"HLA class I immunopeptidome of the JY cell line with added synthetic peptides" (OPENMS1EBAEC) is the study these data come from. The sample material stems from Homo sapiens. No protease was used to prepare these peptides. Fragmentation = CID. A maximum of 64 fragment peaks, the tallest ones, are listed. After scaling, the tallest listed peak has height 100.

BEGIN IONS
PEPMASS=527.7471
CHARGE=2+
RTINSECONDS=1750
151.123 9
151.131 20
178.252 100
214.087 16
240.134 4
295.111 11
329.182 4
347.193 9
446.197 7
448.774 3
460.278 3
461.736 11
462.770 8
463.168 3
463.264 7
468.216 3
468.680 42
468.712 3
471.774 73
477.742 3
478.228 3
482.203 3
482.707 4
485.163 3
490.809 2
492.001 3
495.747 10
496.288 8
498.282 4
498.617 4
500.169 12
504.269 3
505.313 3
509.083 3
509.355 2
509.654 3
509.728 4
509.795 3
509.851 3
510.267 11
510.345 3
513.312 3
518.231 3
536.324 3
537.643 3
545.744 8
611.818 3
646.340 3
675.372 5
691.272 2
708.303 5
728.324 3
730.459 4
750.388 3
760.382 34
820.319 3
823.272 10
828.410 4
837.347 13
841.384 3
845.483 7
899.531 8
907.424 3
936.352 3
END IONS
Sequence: FM[Oxidation]NDAIEKA, 0.99
PTMs: oxidation on M2 | Elemental formula: C45H71N11O16S | Monoisotopic mass: 1053.4801 Da | Share of listed intensity explained: 18% | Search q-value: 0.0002 | Species: Homo sapiens | Precursor neutral mass: 1053.480 Da | Residues the ladder does not order: D4-A5, K8-A9
Peak assignments: 347.193 y3 | 460.278 y4 | 646.340 y6 | 760.382 y7 | 907.424 y8 | 295.111 b2 | 708.303 b6 | 837.347 b7 | 329.182 y3-H2O | 691.272 b6-NH3 | 820.319 b7-NH3 | 495.747 p-CH4SO^2